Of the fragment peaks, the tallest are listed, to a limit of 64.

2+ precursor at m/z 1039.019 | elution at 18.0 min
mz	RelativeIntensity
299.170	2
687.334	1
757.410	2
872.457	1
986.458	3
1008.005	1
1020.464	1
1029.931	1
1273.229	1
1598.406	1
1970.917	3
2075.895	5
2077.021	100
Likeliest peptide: [Carbamidomethyl]-LQVASDENYKDPTNLQGK
Confidence: 0.25
Runners-up: LQVASDENYK[Carbamidomethyl]DPTNLQGK [0.15]; other [0.60]
Same sequence; the site is what is uncertain.
Identified fragments (top candidate): y7 at 757.41 | y8 at 872.46 | b2 at 299.17 | precursor at 2077.02

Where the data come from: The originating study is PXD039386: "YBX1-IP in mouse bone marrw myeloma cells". The sample under study is from Mus musculus. Sample details: material: bone marrow myeloma cells; treatment: immunoprecipitation with anti-YBX1 antibody; extract: YBX1 immunoprecipitate, in-gel trypsin digest. The enzyme used for digestion was trypsin. The fragmentation method was CID, and the measurements were made on Q Exactive HF.